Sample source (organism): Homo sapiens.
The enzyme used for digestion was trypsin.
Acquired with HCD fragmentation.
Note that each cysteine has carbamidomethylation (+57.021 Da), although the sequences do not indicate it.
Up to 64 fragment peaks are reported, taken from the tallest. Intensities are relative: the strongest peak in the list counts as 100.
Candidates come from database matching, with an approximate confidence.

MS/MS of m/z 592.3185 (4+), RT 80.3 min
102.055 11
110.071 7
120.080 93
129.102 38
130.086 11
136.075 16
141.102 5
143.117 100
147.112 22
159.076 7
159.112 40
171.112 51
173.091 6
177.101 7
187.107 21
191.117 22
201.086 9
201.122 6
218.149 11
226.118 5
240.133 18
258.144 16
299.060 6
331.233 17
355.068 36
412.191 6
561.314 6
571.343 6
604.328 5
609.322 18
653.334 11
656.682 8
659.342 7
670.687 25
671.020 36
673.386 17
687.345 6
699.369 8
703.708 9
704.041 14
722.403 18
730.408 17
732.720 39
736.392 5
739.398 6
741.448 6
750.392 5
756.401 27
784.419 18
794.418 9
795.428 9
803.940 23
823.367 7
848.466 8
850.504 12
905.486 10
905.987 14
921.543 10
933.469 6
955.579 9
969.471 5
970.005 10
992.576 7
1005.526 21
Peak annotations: {"102.055": "imm E", "120.080": "imm F", "129.102": "y1-H2O", "130.086": "y1-NH3", "136.075": "imm Y", "143.117": "a2", "147.112": "y1", "159.076": "int. AS", "159.112": "int. SV-CO", "171.112": "b2", "173.091": "int. AE-CO", "187.107": "int. SV", "201.086": "int. AE", "201.122": "y2-NH3", "218.149": "y2", "240.133": "b3-H2O", "258.144": "b3", "331.233": "y3", "561.314": "y10++", "609.322": "y5", "670.687": "y18+++", "671.020": "y18+++ iso1", "699.369": "y12++", "703.708": "y19+++", "704.041": "y19+++ iso1", "722.403": "y6", "732.720": "y20+++", "756.401": "y21+++", "784.419": "y14++", "848.466": "y15++", "850.504": "y7", "905.486": "y16++", "905.987": "y16++ iso1", "921.543": "y8", "970.005": "y17++", "992.576": "y9", "1005.526": "y18++"}
Match: VASVAENKGLFEEAAKLYDLAK
Estimated confidence: confident
Also possible: none found
Mass error: -3.4 ppm
Protein match: Nuclear pore complex protein Nup93 (NUP93, Q8N1F7)
Taxon: Homo sapiens
Observed mass: 2365.245 Da
Order taken from the database: G9-L10, F11-E12, Y18-D19